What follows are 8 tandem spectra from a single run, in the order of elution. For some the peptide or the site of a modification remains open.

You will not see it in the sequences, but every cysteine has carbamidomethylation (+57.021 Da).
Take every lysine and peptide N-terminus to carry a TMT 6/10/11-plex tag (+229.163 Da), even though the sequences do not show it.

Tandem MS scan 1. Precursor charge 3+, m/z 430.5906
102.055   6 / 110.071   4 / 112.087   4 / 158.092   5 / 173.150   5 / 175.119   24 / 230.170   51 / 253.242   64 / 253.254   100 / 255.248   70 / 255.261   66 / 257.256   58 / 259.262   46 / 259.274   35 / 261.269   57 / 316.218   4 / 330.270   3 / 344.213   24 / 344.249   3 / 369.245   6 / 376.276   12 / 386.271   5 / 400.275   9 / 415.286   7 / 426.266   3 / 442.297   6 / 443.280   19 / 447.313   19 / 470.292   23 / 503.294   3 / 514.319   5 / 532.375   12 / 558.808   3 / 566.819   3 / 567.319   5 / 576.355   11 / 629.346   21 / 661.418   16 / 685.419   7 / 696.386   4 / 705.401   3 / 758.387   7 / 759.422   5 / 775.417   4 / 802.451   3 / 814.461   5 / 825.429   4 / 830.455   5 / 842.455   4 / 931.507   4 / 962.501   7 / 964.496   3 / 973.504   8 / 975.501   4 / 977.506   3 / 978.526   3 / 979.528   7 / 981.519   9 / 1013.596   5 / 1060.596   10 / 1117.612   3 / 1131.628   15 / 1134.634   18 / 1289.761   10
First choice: NVADEKR
Posterior probability: 0.90
Other contenders: -
Mods: only the fixed ones
Molecular formula: C49[13C]8H98N14[15N]2O17
Error: -0.4 ppm
Order taken from the database: none
Fragment ions: [(102.055, "imm. E"), (112.087, "imm. R-NH3"), (158.092, "y1-NH3"), (175.119, "y1"), (230.170, "intact tag"), (316.218, "a1"), (344.213, "b1"), (415.286, "a2"), (443.280, "b2"), (514.319, "b3"), (532.375, "y2"), (629.346, "b4"), (661.418, "y3"), (758.387, "b5"), (759.422, "y4-NH3"), (830.455, "y5-NH3"), (1289.761, "prec")]

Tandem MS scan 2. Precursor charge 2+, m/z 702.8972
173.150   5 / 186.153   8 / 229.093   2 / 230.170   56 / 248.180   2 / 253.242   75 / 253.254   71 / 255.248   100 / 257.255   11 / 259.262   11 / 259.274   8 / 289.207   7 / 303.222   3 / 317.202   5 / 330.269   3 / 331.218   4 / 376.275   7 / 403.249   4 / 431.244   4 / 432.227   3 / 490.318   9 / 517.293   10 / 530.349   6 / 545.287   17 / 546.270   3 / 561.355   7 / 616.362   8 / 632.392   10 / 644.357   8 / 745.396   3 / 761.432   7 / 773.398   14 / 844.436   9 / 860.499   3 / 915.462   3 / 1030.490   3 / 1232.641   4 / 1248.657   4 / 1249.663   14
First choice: FLAAENQRAR
Posterior probability: 0.55
Other contenders: something unlisted (0.45)
Fragment ions: [(230.170, "intact tag"), (490.318, "b2"), (561.355, "b3"), (632.392, "b4"), (644.357, "y5"), (761.432, "b5"), (773.398, "y6"), (844.436, "y7"), (915.462, "y8")]

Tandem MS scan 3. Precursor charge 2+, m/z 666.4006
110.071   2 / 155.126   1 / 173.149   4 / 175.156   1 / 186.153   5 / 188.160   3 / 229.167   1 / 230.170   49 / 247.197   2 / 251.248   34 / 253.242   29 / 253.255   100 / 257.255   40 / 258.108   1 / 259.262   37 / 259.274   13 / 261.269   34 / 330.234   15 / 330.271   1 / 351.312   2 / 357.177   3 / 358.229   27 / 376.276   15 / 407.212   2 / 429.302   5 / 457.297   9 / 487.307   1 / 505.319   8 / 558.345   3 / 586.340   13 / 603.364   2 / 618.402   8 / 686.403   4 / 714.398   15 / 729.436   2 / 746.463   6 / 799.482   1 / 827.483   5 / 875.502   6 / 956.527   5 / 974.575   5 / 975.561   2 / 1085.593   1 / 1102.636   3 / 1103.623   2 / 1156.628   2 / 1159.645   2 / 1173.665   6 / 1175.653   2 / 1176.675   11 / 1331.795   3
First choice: QVEQLEK
Posterior probability: 0.90
Other contenders: -
Mods: only the fixed ones
Molecular formula: C53[13C]8H104N12[15N]2O18
Error: +0.3 ppm
Order taken from the database: none
Fragment ions: [(230.170, "intact tag"), (330.234, "a1"), (357.177, "int. VEQ"), (358.229, "b1"), (376.276, "y1"), (429.302, "a2"), (457.297, "b2"), (487.307, "y2-H2O"), (505.319, "y2"), (558.345, "a3"), (586.340, "b3"), (618.402, "y3"), (686.403, "a4"), (714.398, "b4"), (729.436, "y4-NH3"), (746.463, "y4"), (799.482, "a5"), (827.483, "b5"), (875.502, "y5"), (956.527, "b6"), (974.575, "y6"), (1331.795, "prec")]

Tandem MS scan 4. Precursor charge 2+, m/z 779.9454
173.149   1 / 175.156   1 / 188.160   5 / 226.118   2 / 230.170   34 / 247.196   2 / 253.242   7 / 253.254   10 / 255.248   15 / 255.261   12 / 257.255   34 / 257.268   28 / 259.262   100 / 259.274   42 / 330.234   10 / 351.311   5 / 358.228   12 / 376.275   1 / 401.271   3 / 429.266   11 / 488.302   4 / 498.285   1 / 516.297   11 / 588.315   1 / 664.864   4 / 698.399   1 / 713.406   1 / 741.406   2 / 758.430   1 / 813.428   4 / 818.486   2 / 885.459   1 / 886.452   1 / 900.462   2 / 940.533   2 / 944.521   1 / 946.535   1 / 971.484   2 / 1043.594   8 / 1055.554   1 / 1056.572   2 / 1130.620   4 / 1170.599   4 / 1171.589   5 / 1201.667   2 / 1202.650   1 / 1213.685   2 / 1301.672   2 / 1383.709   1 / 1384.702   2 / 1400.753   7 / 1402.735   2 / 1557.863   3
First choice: QASTLCRHK
Posterior probability: 0.45
Other contenders: something unlisted (0.55)
Fragment ions: [(230.170, "intact tag"), (330.234, "a1"), (358.228, "b1"), (376.275, "y1"), (401.271, "a2"), (429.266, "b2"), (488.302, "a3"), (498.285, "b3-H2O"), (516.297, "b3"), (713.406, "b5-NH3"), (1043.594, "y6"), (1130.620, "y7"), (1201.667, "y8")]

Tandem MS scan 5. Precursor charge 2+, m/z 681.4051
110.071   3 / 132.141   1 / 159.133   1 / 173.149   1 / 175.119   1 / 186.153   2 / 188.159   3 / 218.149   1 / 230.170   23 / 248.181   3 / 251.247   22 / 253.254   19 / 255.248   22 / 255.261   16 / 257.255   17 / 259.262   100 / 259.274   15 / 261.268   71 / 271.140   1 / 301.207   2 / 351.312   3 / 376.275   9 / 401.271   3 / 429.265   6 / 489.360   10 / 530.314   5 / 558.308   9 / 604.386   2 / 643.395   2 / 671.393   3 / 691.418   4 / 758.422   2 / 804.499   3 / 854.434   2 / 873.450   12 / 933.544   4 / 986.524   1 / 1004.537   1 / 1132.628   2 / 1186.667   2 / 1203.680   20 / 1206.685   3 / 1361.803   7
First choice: NDVLSDLK
Posterior probability: 0.80
Other contenders: something unlisted (0.20)
Fragment ions: [(230.170, "intact tag"), (376.275, "y1"), (489.360, "y2"), (530.314, "a3"), (558.308, "b3"), (604.386, "y3"), (643.395, "a4"), (671.393, "b4"), (691.418, "y4"), (758.422, "b5"), (804.499, "y5"), (873.450, "b6"), (1361.803, "prec")]

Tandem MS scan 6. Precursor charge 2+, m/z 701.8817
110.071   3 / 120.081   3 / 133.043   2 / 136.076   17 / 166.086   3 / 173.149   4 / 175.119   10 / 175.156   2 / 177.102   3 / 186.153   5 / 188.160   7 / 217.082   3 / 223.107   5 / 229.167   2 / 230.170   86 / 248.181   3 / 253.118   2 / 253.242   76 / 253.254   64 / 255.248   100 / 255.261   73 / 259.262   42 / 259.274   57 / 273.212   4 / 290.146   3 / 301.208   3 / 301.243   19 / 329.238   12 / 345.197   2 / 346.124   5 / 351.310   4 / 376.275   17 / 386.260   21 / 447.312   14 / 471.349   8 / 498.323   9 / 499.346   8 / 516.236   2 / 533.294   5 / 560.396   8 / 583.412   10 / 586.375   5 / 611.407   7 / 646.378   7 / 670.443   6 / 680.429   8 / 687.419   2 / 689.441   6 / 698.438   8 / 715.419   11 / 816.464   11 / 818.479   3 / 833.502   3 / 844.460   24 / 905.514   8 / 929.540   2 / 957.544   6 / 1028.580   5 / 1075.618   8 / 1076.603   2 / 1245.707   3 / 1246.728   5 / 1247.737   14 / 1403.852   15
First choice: AMTLIQPEDR
Posterior probability: 0.55
Other contenders: something unlisted (0.45)
Fragment ions: [(175.119, "y1"), (230.170, "intact tag"), (273.212, "a1"), (290.146, "y2"), (301.208, "b1"), (516.236, "y4"), (533.294, "b3"), (646.378, "b4")]

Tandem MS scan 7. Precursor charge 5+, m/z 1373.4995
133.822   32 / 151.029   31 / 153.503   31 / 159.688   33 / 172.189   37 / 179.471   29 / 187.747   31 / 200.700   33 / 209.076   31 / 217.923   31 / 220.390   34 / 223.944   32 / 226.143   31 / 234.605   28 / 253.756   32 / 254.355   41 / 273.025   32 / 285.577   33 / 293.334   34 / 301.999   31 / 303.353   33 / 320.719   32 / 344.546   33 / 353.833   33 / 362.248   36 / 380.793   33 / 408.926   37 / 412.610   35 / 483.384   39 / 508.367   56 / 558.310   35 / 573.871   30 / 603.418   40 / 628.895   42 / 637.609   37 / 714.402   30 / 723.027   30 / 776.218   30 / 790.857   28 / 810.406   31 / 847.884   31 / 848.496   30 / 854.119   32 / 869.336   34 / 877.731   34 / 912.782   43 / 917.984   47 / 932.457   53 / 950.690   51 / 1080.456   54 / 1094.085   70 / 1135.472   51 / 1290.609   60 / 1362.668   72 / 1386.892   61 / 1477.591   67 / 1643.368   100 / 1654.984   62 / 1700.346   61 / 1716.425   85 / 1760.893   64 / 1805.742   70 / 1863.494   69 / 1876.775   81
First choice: unassigned

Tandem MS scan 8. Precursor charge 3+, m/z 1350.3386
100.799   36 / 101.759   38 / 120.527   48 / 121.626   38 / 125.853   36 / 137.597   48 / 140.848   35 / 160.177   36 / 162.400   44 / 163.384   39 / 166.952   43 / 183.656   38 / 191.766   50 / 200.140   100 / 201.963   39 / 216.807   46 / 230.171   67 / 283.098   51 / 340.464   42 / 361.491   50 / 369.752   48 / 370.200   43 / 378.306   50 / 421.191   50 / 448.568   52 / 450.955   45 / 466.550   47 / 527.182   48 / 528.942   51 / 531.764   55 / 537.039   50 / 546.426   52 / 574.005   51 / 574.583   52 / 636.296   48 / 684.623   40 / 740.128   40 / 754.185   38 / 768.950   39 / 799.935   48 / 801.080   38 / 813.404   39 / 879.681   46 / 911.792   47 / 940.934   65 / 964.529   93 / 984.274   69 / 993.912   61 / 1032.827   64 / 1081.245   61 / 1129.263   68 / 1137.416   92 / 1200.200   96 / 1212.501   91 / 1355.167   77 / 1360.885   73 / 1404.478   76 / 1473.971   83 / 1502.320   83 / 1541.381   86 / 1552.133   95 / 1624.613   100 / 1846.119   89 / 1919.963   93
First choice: not identified

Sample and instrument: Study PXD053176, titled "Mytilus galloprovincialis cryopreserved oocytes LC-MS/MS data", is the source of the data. Sample: Mytilus galloprovincialis. Recorded for this sample: material: oocytes; multiplexed conditions: seawater control, DMSO 1.5 M, ethylene glycol 1.5 M, each cryoprotectant with flash freezing or monitored slow freezing; fraction: 3. Cleavage enzyme: trypsin. Note that the instrument was LTQ Orbitrap Elite.